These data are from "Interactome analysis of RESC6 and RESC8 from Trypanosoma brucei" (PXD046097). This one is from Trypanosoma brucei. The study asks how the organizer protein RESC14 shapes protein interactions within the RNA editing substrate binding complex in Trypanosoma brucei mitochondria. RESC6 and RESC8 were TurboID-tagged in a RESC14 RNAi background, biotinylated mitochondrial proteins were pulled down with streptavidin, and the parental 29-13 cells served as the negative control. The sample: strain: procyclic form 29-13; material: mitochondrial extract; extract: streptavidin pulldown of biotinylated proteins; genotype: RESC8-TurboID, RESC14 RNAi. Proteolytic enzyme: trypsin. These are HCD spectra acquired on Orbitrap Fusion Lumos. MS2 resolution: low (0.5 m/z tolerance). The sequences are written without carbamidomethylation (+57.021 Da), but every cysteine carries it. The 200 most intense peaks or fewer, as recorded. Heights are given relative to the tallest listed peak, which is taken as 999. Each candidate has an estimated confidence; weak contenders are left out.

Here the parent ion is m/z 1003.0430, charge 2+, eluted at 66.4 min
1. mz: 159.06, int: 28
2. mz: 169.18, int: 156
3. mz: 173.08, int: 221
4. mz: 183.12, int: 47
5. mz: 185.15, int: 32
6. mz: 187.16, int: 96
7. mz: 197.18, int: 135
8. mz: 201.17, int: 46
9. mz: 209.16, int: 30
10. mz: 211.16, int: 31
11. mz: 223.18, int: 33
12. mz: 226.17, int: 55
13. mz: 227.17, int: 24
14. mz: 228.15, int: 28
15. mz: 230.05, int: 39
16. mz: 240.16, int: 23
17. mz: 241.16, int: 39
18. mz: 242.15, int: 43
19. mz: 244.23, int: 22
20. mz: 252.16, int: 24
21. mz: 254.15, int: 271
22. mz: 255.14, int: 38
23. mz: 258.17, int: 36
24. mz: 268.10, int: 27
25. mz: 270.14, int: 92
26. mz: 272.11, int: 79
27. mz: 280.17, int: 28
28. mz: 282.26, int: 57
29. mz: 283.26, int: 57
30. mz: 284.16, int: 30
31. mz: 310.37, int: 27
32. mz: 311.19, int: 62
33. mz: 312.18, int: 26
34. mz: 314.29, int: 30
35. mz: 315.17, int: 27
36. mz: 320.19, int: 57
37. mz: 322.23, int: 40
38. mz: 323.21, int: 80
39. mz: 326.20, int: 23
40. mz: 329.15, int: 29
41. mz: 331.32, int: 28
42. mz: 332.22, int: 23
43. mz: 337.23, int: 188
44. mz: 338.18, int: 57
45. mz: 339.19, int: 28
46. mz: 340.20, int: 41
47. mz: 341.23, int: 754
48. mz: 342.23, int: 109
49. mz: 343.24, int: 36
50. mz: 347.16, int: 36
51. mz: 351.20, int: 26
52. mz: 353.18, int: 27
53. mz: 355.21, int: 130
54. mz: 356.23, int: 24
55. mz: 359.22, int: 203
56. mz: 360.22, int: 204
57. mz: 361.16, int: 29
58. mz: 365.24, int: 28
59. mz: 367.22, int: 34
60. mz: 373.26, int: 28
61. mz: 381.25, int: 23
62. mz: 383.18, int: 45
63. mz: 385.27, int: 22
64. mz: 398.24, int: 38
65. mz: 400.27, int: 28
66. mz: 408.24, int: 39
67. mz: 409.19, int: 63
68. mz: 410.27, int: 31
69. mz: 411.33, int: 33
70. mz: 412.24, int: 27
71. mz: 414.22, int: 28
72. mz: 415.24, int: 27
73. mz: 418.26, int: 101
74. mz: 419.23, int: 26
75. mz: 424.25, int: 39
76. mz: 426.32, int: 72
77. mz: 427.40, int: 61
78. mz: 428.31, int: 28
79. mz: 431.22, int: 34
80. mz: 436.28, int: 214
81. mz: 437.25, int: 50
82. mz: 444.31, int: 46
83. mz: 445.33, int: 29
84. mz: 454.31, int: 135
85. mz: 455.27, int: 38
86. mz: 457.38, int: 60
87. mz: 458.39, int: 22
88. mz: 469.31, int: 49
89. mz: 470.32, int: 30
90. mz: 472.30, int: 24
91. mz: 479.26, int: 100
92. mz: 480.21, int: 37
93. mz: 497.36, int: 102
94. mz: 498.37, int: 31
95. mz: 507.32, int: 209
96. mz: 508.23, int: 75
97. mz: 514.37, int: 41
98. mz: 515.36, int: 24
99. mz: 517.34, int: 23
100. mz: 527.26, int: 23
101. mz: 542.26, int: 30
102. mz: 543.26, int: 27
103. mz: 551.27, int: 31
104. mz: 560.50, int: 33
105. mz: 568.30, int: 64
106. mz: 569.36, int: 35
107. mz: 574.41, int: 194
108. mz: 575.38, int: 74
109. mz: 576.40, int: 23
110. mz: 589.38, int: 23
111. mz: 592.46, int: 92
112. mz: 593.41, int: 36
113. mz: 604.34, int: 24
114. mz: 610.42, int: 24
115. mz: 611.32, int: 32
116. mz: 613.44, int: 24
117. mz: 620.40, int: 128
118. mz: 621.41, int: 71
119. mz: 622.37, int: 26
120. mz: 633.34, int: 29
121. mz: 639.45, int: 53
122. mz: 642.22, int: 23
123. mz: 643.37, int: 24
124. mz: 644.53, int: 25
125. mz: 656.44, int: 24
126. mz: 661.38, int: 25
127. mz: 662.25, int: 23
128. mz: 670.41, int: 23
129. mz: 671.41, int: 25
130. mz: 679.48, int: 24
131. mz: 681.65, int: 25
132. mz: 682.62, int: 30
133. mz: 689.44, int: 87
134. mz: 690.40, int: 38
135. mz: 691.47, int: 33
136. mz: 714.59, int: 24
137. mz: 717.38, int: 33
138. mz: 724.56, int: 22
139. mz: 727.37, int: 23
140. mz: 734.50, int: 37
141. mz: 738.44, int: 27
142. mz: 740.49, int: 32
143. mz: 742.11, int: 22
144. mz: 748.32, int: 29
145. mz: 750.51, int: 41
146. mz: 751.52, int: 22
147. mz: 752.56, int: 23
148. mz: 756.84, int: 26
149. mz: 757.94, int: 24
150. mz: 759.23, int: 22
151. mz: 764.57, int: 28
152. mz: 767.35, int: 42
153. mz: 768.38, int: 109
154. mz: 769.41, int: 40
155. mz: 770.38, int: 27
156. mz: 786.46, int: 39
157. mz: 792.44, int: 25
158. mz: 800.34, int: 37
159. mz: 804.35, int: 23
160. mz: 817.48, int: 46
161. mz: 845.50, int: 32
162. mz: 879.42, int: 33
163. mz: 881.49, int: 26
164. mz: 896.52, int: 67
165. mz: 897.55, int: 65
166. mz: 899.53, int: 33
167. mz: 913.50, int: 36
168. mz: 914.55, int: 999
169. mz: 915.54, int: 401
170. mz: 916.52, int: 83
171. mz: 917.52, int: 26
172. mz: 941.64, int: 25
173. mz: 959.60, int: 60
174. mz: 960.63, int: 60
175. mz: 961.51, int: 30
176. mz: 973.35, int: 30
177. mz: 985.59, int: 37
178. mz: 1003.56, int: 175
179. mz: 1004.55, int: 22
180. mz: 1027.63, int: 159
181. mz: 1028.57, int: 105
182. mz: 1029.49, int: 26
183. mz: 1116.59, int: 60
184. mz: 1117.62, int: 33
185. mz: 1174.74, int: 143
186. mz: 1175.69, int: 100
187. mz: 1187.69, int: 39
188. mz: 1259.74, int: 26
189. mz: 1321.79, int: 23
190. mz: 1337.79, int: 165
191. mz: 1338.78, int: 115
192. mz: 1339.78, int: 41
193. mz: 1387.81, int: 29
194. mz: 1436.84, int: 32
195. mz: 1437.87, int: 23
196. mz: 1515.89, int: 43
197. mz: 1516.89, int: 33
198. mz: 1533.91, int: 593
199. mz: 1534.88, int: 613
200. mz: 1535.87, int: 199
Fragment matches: 914.55 (y9), 341.23 (b4-18), 1534.88 (y14 iso1), 1533.91 (y14), 915.54 (y9 iso1), 254.15 (b3-18), 173.08 (b2), 359.22 (b4), 574.41 (y6), 1337.79 (y12), 1027.63 (y10), 1174.74 (y11), 454.31 (b5-18), 1338.78 (y12 iso1), 1028.57 (y10 iso1), 418.26 (y4), 1175.69 (y11 iso1), 689.44 (y7), 575.38 (y6 iso1), 896.52 (y9-18), 960.63 (b9-18), 817.48 (y8), 1515.89 (y14-18), 455.27 (b5-18 iso1), 690.40 (y7 iso1), 1436.84 (y13), 961.51 (b9-18 iso1), 400.27 (y4-18), 331.32 (a4), 419.23 (y4 iso1), 671.41 (y7-18), 472.30 (b5), 1437.87 (y13 iso1), 517.34 (y5), 244.23 (a3)
What it could be:
1. ATVSIPVYFLPQDGVAAEK (prob. 99%)
Modifications: none | Cleavages seen: 13 of 18 | From protein: Nicalin (Tb07.29K4.340, Q57VT6) | Protein positions: 126-144 | Taxon: Trypanosoma brucei | Order taken from the database: A1-T2, V3-S4, A16-K19